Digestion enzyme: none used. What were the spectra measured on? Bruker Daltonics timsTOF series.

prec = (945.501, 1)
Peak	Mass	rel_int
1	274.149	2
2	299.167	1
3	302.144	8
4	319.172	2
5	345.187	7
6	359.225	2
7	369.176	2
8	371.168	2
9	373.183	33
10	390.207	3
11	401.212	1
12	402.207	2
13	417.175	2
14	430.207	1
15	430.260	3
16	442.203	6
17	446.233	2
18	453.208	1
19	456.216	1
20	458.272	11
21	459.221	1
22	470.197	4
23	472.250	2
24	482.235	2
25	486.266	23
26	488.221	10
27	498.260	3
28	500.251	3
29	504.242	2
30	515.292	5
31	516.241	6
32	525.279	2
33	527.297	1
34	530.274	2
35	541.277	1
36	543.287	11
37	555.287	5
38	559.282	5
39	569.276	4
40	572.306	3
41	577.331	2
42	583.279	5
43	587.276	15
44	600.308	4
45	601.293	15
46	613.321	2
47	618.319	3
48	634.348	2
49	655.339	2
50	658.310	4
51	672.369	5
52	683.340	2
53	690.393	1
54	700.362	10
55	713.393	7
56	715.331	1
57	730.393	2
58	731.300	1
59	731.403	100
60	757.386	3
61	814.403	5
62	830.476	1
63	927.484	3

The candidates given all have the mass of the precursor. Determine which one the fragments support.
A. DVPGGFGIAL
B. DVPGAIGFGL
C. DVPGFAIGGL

The answer is C.

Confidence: 99%
Fragment matches: 299.167 AIGG internal; 302.144 PGF internal; 359.225 y4; 369.176 b4; 373.183 PGFA internal; 401.212 VPGF internal; 430.260 y5; 486.266 PGFAI internal; 516.241 b5; 543.287 PGFAIG internal; 559.282 a6; 569.276 b6-H2O; 577.331 y6; 587.276 b6; 634.348 y7; 672.369 a7; 700.362 b7; 731.403 y8; 757.386 b8; 814.403 b9; 830.476 y9; 927.484 precursor-H2O